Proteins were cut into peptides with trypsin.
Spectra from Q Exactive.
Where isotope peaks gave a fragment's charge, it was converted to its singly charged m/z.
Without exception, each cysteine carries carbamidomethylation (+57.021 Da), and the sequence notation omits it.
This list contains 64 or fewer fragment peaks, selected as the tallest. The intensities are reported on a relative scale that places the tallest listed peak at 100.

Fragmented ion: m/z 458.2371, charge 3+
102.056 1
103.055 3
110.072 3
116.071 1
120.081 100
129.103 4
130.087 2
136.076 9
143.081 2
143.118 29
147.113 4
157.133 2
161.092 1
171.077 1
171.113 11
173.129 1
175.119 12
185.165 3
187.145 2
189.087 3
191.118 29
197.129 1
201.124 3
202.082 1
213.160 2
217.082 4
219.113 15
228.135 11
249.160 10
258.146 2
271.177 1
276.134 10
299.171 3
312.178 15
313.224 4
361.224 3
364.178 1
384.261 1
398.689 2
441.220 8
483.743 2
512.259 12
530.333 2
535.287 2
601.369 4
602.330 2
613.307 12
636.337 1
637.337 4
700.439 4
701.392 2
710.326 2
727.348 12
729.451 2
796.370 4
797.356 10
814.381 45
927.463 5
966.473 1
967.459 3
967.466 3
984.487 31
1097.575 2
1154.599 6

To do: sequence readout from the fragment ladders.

The 3+ precursor ion, m/z 458.2371, has neutral mass 1371.689 Da.

y series (read from the C-terminus; start 19.018, water plus a proton):
y1 175.119: +156.101 = R
y2 312.178: +137.059 = H
y3 441.220: +129.042 = E
y4 512.259: +71.039 = A
y5 613.307: +101.048 = T
y6 727.348: +114.041 = N
y7 814.381: +87.033 = S
y8 927.463: +113.082 = L/I
y9 984.487: +57.024 = G
y10 1097.575: +113.088 = L/I
y11 1154.599: +57.024 = G
MH+ exceeds the last y ion by 218.10, corresponding to a gap that fits A + F (order open)

Take a proton (1.007) as the start and read the b series from the N-terminus:
b2 219.113: +218.106 = a gap that fits A + F (order open)
b3 276.134: +57.021 = G

Putting the steps together: [218.106]GLGLSNTAEHR. This is not a full sequence. I and L are not distinguished.

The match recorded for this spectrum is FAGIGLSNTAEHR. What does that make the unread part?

218.106: FA, 218.106 by calculation
Its calculated mass is 1371.690 Da, and the precursor gives 1371.689.

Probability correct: 0.99
Ion assignments: 175.119 y1, 312.178 y2, 441.220 y3, 512.259 y4, 613.307 y5, 727.348 y6, 364.178 y6 2+, 814.381 y7, 927.463 y8, 984.487 y9, 1097.575 y10, 1154.599 y11, 219.113 b2, 276.134 b3, 710.326 y6-NH3, 796.370 y7-H2O, 797.356 y7-NH3, 398.689 y7-H2O 2+, 966.473 y9-H2O, 967.459 y9-NH3, 483.743 y9-H2O 2+, 191.118 a2, 143.118 internal GI-CO, 171.113 internal GI, 173.129 internal LS-CO, 201.124 internal LS, 202.082 internal SN, 228.135 internal GIG, 258.146 internal GLS, 299.171 internal AGIG, 102.056 imm. E, 110.072 imm. H, 120.081 imm. F